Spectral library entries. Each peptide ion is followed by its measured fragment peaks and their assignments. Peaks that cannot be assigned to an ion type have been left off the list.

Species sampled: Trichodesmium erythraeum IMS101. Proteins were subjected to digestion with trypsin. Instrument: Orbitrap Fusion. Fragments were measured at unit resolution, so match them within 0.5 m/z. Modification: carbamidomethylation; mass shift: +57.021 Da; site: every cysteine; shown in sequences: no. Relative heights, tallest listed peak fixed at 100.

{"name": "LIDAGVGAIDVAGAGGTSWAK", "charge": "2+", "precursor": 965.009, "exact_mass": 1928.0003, "moz": [834.43, 199.16, 706.36, 1119.56, 905.39, 342.18, 1360.60, 835.40, 1004.53, 1232.58, 470.22, 569.28, 598.32, 1120.47, 385.22, 1005.47, 1303.61, 442.22, 147.09, 453.18, 387.16, 404.23, 649.41, 159.08, 777.38, 707.28, 697.34, 491.30], "intensity": [100, 90, 85, 71, 60, 57, 50, 49, 46, 41, 40, 39, 39, 36, 34, 33, 31, 30, 29, 27, 26, 25, 25, 24, 24, 24, 23, 22], "assignment": ["y9", "a2", "y7", "y12", "y10", "b3", "y15", "y9 13C", "y11", "y13", "b5", "b6", "a7", "y12 13C", "a4", "y11 13C", "y14", "a5", "y1", "y10++ or b5-NH3", "y3-NH3", "y3", "y6", "Imm-W", "y8", "y7 13C", "b8", "y4"]}
Certainty: 99%

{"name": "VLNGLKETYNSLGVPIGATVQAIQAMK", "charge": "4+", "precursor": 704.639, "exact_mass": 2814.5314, "moz": [789.40, 772.41, 590.35, 185.12, 661.39, 1117.61, 888.50, 790.39, 349.15, 989.55, 136.08, 213.10, 495.25, 773.45, 889.49, 278.13, 664.40, 591.41, 662.40, 477.25, 384.14, 855.47, 1202.60, 610.28, 460.25, 1327.67, 686.38, 313.18, 771.40, 459.22, 745.39, 695.36], "intensity": [100, 59, 57, 53, 50, 48, 48, 46, 44, 32, 31, 30, 29, 29, 28, 27, 26, 26, 25, 24, 24, 22, 22, 21, 20, 19, 18, 18, 18, 16, 14, 14], "assignment": ["y7", "y7-NH3", "y5", "a2", "y6", "y11", "y8", "y7 13C", "y3", "y9", "Imm-Y", "b2", "y9++", "y7-NH3 13C", "y8 13C", "y2", "y13++", "y5 13C", "y6 13C", "y4", "b4", "b8", "b11-NH3", "b11++", "y4-NH3", "y13", "b13-H2O++", "b6++", "y7-H2O", "y4-H2O", "b14++", "b13++"]}
Certainty: 99%

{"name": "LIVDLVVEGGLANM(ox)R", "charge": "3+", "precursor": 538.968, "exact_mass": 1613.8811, "moz": [507.20, 734.33, 441.23, 199.13, 436.19, 554.31, 863.35, 227.18, 508.22, 653.42, 735.30, 864.37, 555.29, 677.31, 962.37, 654.32, 437.19, 963.38, 413.26, 339.15, 175.16, 752.48, 620.28, 310.65, 322.17, 326.18, 522.36, 419.15], "intensity": [100, 79, 76, 62, 51, 47, 38, 33, 28, 28, 27, 21, 21, 20, 18, 14, 13, 12, 11, 11, 10, 9, 9, 8, 8, 7, 7, 7], "assignment": ["y4", "y7", "b4 or b8++", "a2", "y3", "b5", "y8", "b2", "y4 13C", "b6", "y7 13C", "y8 13C", "b5 13C", "y6", "y9", "b6 13C", "y3 13C", "y9 13C", "a4", "y6++", "y1", "b7", "y5", "y5++", "y2", "b3", "y10-H2O++", "y3-NH3"]}
Certainty: 99%